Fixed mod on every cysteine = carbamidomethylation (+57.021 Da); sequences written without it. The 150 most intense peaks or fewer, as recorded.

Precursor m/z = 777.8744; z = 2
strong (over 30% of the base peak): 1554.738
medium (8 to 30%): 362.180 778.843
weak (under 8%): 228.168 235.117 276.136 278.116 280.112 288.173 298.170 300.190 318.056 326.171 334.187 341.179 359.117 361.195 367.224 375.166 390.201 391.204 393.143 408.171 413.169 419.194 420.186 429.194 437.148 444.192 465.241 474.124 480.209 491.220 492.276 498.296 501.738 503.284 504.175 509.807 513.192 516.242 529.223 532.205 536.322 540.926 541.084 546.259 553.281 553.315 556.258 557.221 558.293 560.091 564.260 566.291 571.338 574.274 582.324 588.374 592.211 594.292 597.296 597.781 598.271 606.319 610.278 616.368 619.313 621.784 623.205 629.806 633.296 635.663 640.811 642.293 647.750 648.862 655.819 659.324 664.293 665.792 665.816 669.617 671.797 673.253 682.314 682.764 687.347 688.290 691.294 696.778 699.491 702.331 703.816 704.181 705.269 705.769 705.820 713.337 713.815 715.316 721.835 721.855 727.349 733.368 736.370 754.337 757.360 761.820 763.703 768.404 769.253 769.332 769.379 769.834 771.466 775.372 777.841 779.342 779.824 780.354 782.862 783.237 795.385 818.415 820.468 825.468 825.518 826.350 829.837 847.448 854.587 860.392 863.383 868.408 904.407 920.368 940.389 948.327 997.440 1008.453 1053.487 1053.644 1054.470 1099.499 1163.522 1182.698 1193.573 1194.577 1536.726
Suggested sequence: (pyro)-QLHPVEWECFVK
P(correct): 90%
Elemental formula: C73H103N17O19S | Theoretical neutral mass: 1553.7337 Da | Error: +0.4 ppm | Explained intensity: 46% | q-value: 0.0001 | Precursor neutral mass: 1553.734 Da | Order not shown by the fragments: Q1-L2, P4-V5, C9-K12
Fragment assignments: y2-H2O+ at 228.168, a3+ at 334.187, b3+ at 362.180, b8++ at 501.738, y4+ at 553.281, b5+ at 558.293, y9++ at 597.296, y10++ at 665.816, y5+ at 682.314, b6+ at 687.347, y6+ at 868.408, y7+ at 997.440, y9+ at 1193.573, y9+ isotope at 1194.577, prec+ at 1554.738

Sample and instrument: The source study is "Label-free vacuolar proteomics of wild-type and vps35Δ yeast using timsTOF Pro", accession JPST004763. This sample is of Saccharomyces cerevisiae origin. Vacuoles were isolated from wild-type and vps35 deletion Saccharomyces cerevisiae grown to stationary phase and analysed by label-free proteomics. The aim was to identify retromer cargoes that accumulate in vacuoles when the retromer subunit Vps35 is missing. Isolated vacuoles digested with the iST kit; label-free DDA-PASEF on a timsTOF Pro; searched against UniProt yeast with PEAKS Studio X at 1% FDR. Sample conditions: strain: BY4741; material: isolated vacuoles; genotype: vps35 deletion; time: stationary phase. Enzyme: trypsin. The data come from timsTOF Pro.